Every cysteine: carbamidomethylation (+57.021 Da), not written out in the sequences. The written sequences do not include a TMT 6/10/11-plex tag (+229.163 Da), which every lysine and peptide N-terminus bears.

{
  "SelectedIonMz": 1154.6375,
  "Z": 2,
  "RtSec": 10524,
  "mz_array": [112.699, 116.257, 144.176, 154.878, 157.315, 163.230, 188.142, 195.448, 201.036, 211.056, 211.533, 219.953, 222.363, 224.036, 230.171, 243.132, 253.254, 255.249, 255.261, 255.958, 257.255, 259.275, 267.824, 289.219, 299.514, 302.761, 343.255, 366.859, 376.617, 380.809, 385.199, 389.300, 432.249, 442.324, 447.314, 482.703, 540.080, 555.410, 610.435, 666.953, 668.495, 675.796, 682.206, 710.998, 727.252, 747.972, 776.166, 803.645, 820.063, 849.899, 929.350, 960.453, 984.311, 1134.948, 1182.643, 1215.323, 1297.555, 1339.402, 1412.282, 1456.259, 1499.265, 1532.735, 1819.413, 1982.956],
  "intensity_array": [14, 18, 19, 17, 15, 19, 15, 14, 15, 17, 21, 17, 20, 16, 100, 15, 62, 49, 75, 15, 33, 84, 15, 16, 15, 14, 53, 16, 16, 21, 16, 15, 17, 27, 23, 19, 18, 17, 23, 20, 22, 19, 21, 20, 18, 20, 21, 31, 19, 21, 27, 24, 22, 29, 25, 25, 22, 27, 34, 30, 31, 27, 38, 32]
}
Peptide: LVILDNYDNVSEWAAK (confidence 90%)
Modified residues: only the fixed ones | Elemental formula: C100[13C]8H168N22[15N]2O31 | Calculated monoisotopic mass: 2307.2516 Da | Precursor error: +3.8 ppm | Bond coverage: 5 of 15 | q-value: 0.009 | Observed mass: 2307.260 Da | Order not fixed by the main ion series: D5-A14, A15-K16
Marked peaks:
whole tag: 230.171
b1: 343.255
b2: 442.324
y2: 447.314
b3: 555.410
b4: 668.495

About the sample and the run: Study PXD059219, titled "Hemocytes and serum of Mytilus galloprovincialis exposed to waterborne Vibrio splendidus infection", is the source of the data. The sample material stems from Mytilus galloprovincialis. Sample conditions: run type: fraction series; material: hemocytes; tmt mix: 5 control and 5 Vibrio splendidus infected pools; fraction: high pH fraction 6. The protein sample was treated with trypsin for digestion. The spectra were recorded on LTQ Orbitrap Elite.